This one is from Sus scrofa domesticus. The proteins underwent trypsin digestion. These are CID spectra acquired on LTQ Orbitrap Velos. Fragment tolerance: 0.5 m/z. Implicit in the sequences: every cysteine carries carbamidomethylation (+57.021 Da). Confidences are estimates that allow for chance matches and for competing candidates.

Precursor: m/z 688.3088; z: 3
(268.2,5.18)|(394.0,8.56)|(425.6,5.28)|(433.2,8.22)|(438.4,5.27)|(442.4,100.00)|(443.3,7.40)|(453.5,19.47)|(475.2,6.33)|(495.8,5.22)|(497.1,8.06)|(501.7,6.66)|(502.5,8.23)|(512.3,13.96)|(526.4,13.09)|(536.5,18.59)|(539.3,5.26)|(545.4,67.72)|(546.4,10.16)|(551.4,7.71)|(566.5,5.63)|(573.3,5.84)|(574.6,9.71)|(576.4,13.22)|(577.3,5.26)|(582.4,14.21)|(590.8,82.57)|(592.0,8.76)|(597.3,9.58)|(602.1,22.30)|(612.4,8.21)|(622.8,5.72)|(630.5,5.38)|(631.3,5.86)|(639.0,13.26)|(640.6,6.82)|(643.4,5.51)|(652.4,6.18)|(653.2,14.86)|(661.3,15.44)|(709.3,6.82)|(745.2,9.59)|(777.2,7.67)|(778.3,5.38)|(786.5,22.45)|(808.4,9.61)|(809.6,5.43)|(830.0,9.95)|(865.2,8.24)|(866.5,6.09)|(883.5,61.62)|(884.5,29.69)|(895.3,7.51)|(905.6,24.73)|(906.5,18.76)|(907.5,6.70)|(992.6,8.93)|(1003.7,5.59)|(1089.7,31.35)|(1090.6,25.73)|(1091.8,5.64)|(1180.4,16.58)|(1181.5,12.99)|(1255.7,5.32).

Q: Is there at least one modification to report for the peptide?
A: No, nothing to report.

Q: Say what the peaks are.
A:
394.0	y6^2+ or b3-18
433.2	b7^2+
442.4	y7^2+
526.4	b8^2+
545.4	y13-18^3+
576.4	y4
577.3	y4 M+1
590.8	b9^2+
597.3	y14^3+
709.3	b5
786.5	y6
808.4	b6
809.6	b6 M+1
865.2	b7
883.5	y7
884.5	y7 M+1
895.3	y14^2+
1180.4	b9
1181.5	b9 M+1
1255.7	y10

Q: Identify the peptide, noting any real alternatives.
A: NCHCHVGWEPPLCLQR (confidence 0.99)

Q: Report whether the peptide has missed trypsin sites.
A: None present.

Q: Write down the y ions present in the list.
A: y4, y6, y7, y10 and y14.

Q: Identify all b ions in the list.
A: b5, b6, b7, b8 and b9.

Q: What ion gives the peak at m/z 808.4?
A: Assignment for m/z 808.4: b6, i.e. the first 6 residues (NCHCHV), charge 1+.